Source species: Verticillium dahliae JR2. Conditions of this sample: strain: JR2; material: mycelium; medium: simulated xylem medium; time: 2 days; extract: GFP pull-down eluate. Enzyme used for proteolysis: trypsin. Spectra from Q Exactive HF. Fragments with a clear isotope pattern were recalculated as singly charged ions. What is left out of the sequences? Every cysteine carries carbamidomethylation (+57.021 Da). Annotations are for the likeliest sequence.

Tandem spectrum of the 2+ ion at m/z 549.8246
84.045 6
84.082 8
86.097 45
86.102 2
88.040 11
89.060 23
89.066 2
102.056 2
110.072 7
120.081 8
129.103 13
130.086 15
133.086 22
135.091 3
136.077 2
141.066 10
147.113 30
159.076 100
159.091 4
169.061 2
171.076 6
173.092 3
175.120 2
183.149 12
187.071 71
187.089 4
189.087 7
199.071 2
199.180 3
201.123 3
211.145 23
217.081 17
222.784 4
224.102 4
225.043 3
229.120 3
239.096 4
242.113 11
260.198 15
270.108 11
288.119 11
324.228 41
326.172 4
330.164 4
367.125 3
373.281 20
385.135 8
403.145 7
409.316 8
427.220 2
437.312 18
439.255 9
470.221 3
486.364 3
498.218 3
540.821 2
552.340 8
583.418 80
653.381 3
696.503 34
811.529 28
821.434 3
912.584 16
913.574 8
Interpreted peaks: y1 +K (147.113), y2 +I (260.198), y3 +L (373.281), y4 +I (486.364), y5 +P (583.418), y6 +L (696.503), y7 +D (811.529), y8 +T (912.584), b2 +DA (187.071), b3 +T (288.119), b4 +D (403.145), y1-H2O (129.103), y1-NH3 (130.086), b2-H2O (169.061), b3-H2O (270.108), b4-H2O (385.135), b5-H2O (498.218), b8-H2O (821.434), a1 (88.040), a2 (159.076), prec-H2O^2 (540.821), internal AT (173.092), internal LP-CO (183.149), internal TD-CO (189.087), internal TD-H2O (199.071), internal DL-CO (201.123), internal LP (211.145), internal TD (217.081), internal DL (229.120), internal LPI (324.228), internal DLP (326.172), internal TDL (330.164), internal TDLP (427.220), internal LPIL (437.312), internal DLPI (439.255), imm K-NH3 (84.082), imm L/I (86.097)
ID: DATDLPILIK, secure, 99%
Precursor mass error: +1.3 ppm | Share of listed intensity explained: 81% | Cleavages seen: 8 of 9 | Stretches of unproven order: D1-A2